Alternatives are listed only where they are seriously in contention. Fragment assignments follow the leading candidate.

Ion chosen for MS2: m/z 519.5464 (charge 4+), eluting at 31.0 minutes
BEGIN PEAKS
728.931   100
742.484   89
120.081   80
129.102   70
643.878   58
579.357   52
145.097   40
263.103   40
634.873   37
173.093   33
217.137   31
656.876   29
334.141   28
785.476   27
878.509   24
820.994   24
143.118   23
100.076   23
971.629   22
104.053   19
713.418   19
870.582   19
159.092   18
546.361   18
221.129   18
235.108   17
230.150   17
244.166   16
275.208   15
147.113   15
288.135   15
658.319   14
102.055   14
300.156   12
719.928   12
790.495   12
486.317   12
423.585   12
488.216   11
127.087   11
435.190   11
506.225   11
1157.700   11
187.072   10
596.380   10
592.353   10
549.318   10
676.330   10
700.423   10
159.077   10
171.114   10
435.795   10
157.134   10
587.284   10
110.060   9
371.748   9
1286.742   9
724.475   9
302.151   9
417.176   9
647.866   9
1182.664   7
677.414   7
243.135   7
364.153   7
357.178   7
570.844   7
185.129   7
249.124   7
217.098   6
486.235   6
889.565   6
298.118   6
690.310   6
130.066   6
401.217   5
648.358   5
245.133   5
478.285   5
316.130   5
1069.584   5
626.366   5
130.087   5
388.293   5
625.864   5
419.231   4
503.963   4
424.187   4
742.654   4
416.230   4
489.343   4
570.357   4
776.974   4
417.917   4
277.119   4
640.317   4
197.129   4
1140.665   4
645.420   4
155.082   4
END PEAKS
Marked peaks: 102.055 = Imm-E; 120.081 = Imm-F; 129.102 = y1-18; 130.087 = y1-17; 143.118 = int(LG-28); 145.097 = a2; 147.113 = y1; 155.082 = b2-18; 157.134 = int(AL-28); 159.077 = int(GT); 159.092 = Imm-W; 171.114 = int(LG); 173.093 = b2; 185.129 = int(AL); 187.072 = int(DA); 197.129 = int(PV); 221.129 = int(TF-28); 230.150 = int(TK); 235.108 = int(FD-28); 243.135 = int(IE); 249.124 = int(TF); 263.103 = int(FD); 275.208 = y2; 288.135 = int(WT); 298.118 = int(EW-18); 300.156 = int(DAL); 302.151 = b3-18; 316.130 = int(EW); 334.141 = int(FDA); 357.178 = int(DALG); 364.153 = int(TFD); 371.748 = y7^2; 388.293 = y3; 416.230 = int(WTK); 417.176 = b4-18; 435.190 = b4; 435.795 = y8^2; 486.235 = int(GIEW); 486.317 = y9^2; 488.216 = b5-18; 489.343 = y4; 506.225 = b5; 546.361 = y5; 570.357 = y10-18^2; 570.844 = y10-17^2; 579.357 = y10^2; 596.380 = int(PVGTIK); 634.873 = y11-18^2; 643.878 = y11^2; 658.319 = b7-18; 676.330 = b7; 700.423 = y12^2; 719.928 = y13-18^2; 724.475 = y7-18; 728.931 = y13^2; 742.484 = y7; 785.476 = y14^2; 820.994 = y15^2; 870.582 = y8; 878.509 = y16^2; 971.629 = y9; 1140.665 = y10-17; 1157.700 = y10; 1286.742 = y11
Ranking:
  ATFDALGIEWTKPVGTIKK - almost certain
Calculated monoisotopic mass: 2074.1463 Da | Precursor mass error: +4.9 ppm | Backbone bonds with an ion: 16 of 18 | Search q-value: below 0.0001 | Protein match: 5,10-methylenetetrahydromethanopterin reductase (mer, Q6M159) | Protein positions: 98-116 | Organism: Methanococcus maripaludis | Neutral mass: 2074.156 Da
Likely interfering peptide: MLEFFVLKAPHPK, charge 3, m/z 519.63; its peaks: 244.166 = y2; 245.133 = b2; 549.318 = y5; 677.414 = y6; 790.495 = y7; 889.565 = y8

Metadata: Species in the dataset: Nitratidesulfovibrio vulgaris str. Hildenborough and Methanococcus maripaludis S2. Experimental condition: treatment: monoculture; material: whole cells; medium: CCMA medium, anaerobic, 37 °C; time: stationary phase. The proteins underwent trypsin digestion. Data were collected with HCD fragmentation on Orbitrap Exploris 480.